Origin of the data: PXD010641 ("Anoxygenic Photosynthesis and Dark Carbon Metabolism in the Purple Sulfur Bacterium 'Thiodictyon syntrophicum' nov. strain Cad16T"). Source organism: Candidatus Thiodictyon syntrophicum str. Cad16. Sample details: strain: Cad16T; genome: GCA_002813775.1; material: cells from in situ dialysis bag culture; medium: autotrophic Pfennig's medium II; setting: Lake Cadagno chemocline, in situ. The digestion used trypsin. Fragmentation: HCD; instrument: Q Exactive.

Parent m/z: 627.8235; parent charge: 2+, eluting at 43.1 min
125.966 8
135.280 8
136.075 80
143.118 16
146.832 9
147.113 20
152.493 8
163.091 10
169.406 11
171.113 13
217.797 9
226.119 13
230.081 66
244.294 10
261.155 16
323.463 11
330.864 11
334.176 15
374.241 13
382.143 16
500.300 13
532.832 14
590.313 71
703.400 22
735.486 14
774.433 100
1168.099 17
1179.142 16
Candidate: VAYM[Oxidation]AISELNK (prob. 99%)
Mods: oxidation on M4
Elemental formula: C55H91N13O18S
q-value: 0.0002
Observed mass: 1253.632 Da
Labelled peaks:
Imm-Y 136.075
a2 143.118
y1 147.113
b2 171.113
y2 261.155
b3 334.176
y3 374.241
internal-AYM[Oxidation] 382.143
y5 590.313
y6 703.400
y7 774.433